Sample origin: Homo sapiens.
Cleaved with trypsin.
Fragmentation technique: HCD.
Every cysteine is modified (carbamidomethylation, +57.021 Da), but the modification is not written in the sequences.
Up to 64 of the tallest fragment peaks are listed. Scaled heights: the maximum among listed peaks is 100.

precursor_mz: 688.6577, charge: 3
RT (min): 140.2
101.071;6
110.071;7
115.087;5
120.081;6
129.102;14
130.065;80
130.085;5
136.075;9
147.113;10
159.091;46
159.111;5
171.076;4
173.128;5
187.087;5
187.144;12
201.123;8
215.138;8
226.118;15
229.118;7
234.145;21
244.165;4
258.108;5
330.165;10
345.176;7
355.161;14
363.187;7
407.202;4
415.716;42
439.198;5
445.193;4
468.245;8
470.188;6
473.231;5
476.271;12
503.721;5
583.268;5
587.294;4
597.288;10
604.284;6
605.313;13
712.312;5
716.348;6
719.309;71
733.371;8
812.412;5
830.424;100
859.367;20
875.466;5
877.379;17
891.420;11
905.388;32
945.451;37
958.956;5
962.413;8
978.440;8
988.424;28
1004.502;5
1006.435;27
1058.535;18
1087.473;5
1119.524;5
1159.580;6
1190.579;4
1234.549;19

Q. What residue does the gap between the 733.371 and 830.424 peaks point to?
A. Spacing 97.053 -> proline (P), residue mass 97.053.

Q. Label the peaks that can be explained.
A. {"147.113": "y1", "234.145": "y2", "363.187": "y3", "476.271": "y4", "605.313": "y5", "733.371": "y6", "830.424": "y7", "415.716": "y7 2+", "945.451": "y8", "473.231": "y8 2+", "1058.535": "y9", "1159.580": "y10", "604.284": "b5", "719.309": "b6", "905.388": "b7", "1006.435": "b8", "503.721": "b8 2+", "1119.524": "b9", "1234.549": "b10", "129.102": "y1-H2O", "130.085": "y1-NH3", "345.176": "y3-H2O", "716.348": "y6-NH3", "812.412": "y7-H2O", "407.202": "y7-NH3 2+", "988.424": "b8-H2O", "978.440": "a8", "187.144": "TL-CO internal", "201.123": "LD-CO internal", "215.138": "TL internal", "226.118": "PQ internal", "229.118": "LD internal", "258.108": "QE internal", "330.165": "TLD internal", "355.161": "PQE internal", "468.245": "PQEL internal", "470.188": "DPQE internal", "597.288": "PQELE internal", "101.071": "Imm-Q", "159.091": "Imm-W"}

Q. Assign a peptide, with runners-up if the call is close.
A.
1. RWSSSDWTLDPQELESK, probability 0.99